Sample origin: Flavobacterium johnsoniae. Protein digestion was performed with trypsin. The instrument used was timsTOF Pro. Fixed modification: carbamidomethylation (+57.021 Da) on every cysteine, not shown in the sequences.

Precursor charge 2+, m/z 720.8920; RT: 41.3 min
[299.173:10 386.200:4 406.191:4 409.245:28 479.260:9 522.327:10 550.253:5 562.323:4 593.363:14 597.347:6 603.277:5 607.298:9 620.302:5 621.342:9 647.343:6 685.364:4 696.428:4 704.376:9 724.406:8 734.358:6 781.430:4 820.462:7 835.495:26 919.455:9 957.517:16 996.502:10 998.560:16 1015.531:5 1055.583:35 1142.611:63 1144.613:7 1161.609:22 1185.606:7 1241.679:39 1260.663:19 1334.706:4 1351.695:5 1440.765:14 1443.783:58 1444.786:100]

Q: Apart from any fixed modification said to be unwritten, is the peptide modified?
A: Negative.

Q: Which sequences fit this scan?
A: AQVSGYLEAIYVK
How sure: 99%
Other possibilities: none found

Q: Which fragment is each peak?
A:
299.17	b3
386.20	b4
409.25	y3
522.33	y4
593.36	y5
621.34	y11++
685.36	y12++
835.50	y7
919.46	b9
998.56	y8
1055.58	y9
1142.61	y10
1241.68	y11

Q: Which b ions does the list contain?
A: b3, b4 and b9.

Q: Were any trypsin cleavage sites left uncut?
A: No missed sites.